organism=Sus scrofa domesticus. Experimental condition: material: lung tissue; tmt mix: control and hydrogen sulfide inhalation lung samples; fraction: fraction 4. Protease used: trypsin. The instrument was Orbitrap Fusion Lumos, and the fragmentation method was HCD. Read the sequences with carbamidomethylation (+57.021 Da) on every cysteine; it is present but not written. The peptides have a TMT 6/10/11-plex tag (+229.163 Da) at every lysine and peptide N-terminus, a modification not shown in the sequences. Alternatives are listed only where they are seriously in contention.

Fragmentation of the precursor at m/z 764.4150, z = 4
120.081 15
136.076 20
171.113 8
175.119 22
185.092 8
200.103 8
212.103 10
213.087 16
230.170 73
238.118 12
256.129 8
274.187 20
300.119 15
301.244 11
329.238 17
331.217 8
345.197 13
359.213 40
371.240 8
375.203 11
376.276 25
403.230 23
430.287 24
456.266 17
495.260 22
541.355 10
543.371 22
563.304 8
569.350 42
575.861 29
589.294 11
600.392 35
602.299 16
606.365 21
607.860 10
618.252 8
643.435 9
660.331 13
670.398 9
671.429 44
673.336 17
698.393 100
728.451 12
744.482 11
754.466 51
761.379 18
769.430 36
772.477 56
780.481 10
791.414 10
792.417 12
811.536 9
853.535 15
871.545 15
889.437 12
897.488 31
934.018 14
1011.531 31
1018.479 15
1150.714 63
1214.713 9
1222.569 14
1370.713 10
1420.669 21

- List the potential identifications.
  - EPLEAQNIPDSFGNVPLEM[+15.9949]KPVR - high

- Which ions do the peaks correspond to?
  120.081 (F immonium), 175.119 (y1), 230.170 (tag ion), 274.187 (y2), 300.119 (int(PDS)), 331.217 (a1), 359.213 (b1), 371.240 (y3), 456.266 (b2), 541.355 (a3), 569.350 (b3), 575.861 (y8-CH4SO++), 607.860 (y8++), 618.252 (int(PDSFGN)), 670.398 (a4), 698.393 (b4), 769.430 (b5), 811.536 (y5-CH4SO), 897.488 (b6), 1011.531 (b7), 1150.714 (y8-CH4SO), 1214.713 (y8)

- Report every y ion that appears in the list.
  y1, y2, y3 and y8.

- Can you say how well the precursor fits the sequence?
  With a calculated m/z of 764.4138, the error comes to +1.6 ppm.

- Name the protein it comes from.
  Latexin (LXN, A0A8D1I9F1), residues 115 to 137.

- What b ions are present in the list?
  b1, b2, b3, b4, b5, b6 and b7.